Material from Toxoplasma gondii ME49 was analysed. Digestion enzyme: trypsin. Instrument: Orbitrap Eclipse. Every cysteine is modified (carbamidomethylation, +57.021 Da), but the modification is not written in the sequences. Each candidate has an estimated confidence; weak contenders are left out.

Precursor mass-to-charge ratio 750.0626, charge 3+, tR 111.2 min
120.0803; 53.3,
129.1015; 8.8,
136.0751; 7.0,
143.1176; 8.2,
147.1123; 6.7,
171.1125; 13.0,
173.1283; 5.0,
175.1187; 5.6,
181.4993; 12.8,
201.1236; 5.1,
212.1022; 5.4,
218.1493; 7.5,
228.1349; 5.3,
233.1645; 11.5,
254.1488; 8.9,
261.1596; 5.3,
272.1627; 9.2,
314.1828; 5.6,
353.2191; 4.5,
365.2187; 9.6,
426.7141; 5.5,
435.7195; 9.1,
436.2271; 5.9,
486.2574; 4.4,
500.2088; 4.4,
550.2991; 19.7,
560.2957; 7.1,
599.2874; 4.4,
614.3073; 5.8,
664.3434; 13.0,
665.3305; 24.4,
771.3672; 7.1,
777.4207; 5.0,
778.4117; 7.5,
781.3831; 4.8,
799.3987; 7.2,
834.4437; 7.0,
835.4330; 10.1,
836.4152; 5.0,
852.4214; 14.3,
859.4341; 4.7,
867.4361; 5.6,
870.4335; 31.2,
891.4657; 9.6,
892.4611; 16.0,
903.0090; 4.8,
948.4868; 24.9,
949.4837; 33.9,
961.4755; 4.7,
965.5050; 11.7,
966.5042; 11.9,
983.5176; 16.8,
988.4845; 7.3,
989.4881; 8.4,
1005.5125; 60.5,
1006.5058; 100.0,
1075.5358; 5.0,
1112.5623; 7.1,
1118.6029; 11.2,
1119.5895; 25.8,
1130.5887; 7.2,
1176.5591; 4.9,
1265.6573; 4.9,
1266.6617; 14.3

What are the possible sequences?
VATVDAGANALFIGGGGLNGQFAK
Match probability: 99%

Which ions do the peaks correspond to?
y11 1005.5125 | imm(F) 120.0803 | b10 870.4335 | y10 948.4868 | y5 550.2991 | b11 983.5176 | b10-H2O 852.4214 | b2 171.1125 | y6 664.3434 | b11-NH3 966.5042 | b11-H2O 965.5050 | internal LF-CO 233.1645 | y12 1118.6029 | y3 365.2187 | y9 891.4657 | b3 272.1627 | b3-H2O 254.1488 | y1-H2O 129.1015 | y11-NH3 iso1 989.4881 | a2 143.1176 | y2 218.1493 | y11-NH3 988.4845 | b12 1130.5887 | b9 799.3987 | b12-H2O 1112.5623 | y8 834.4437 | y1 147.1123 | b7 614.3073 | internal LF 261.1596 | internal LN 228.1349 | y2-NH3 201.1236 | y7 777.4207 | y13 1265.6573 | b9-H2O 781.3831 | b4-H2O 353.2191 | b5 486.2574